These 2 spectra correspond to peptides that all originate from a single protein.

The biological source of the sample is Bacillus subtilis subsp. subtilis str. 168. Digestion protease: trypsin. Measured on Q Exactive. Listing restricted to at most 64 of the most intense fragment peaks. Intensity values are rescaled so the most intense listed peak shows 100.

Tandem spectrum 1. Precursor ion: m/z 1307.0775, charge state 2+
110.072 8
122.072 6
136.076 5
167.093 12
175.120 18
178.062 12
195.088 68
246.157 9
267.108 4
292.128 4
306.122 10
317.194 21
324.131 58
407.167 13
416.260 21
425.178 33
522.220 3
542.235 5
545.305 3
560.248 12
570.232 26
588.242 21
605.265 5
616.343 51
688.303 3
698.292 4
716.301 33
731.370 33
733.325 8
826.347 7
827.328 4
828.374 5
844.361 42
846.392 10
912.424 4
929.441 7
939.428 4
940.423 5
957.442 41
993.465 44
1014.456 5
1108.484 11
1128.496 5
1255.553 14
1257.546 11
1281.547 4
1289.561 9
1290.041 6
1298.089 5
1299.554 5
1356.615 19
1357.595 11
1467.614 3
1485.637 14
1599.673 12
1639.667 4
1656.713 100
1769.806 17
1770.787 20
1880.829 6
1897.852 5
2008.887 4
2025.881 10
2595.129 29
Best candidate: GHETYQQIGNETFDFDDAEVAAR, very high
Peak labels: 110.07 is Imm-H | 136.08 is Imm-Y | 167.09 is a2 | 175.12 is y1 | 195.09 is b2 | 246.16 is y2 | 267.11 is internal HE | 292.13 is internal YQ | 306.12 is b3-18 | 317.19 is y3 | 324.13 is b3 | 407.17 is b4-18 | 416.26 is y4 | 425.18 is b4 | 522.22 is internal ETYQ | 545.31 is y5 | 560.25 is a5 | 570.23 is b5-18 | 588.24 is b5 | 616.34 is y6 | 688.30 is a6 | 698.29 is b6-18 | 716.30 is b6 | 731.37 is y7 | 826.35 is b7-18 | 827.33 is b7-17 | 828.37 is y8-18 | 844.36 is b7 | 846.39 is y8 | 939.43 is b8-18 | 940.42 is b8-17 | 957.44 is b8 | 993.47 is y9 | 1014.46 is b9 | 1108.48 is y10 | 1128.50 is b10 | 1255.55 is y11 | 1257.55 is b11 | 1298.09 is precursor-18(2+) | 1356.62 is y12 | 1467.61 is y13-18 | 1485.64 is y13 | 1599.67 is y14 | 1639.67 is y15-17 | 1656.71 is y15 | 1769.81 is y16 | 1880.83 is y17-17 | 1897.85 is y17 | 2008.89 is y18-17 | 2025.88 is y18

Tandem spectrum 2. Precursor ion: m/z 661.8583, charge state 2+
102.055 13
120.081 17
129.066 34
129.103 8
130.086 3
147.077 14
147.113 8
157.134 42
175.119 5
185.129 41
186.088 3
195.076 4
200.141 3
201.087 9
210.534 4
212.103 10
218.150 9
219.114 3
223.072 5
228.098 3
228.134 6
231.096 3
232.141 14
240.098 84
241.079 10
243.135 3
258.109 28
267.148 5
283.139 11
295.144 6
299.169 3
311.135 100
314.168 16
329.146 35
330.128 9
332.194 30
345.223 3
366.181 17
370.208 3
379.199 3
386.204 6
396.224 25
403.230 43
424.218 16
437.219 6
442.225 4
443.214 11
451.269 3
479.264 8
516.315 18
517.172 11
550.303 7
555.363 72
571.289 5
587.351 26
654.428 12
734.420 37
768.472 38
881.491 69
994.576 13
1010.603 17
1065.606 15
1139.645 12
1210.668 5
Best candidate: EQAIFFAIANAK, very high
Peak labels: 102.06 is a1 | 120.08 is Imm-F | 129.10 is y1-18 | 130.09 is y1-17 | 147.11 is y1 | 157.13 is internal AI-28 | 185.13 is internal AI | 186.09 is internal AN | 200.14 is y2-18 | 218.15 is y2 | 219.11 is internal FA | 240.10 is b2-18 | 241.08 is b2-17 | 258.11 is b2 | 267.15 is internal FF-28 | 295.14 is internal FF | 299.17 is internal IAN | 311.14 is b3-18 | 329.15 is b3 | 332.19 is y3 | 366.18 is internal FFA | 370.21 is internal AIAN | 386.20 is y4-17 | 403.23 is y4 | 424.22 is b4-18 | 442.23 is b4 | 479.26 is internal AIFF | 516.32 is y5 | 571.29 is b5-18 | 587.35 is y6 | 734.42 is y7 | 881.49 is y8 | 994.58 is y9 | 1065.61 is y10

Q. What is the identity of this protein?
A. UDP-N-acetylmuramoyl-L-alanyl-D-glutamate--2,6-diaminopimelate ligase (murE, Q03523).

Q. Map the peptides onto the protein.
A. EQAIFFAIANAK (438-449), GHETYQQIGNETFDFDDAEVAAR (460-482).

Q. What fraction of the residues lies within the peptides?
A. 7% of the sequence (35 out of 494 residues).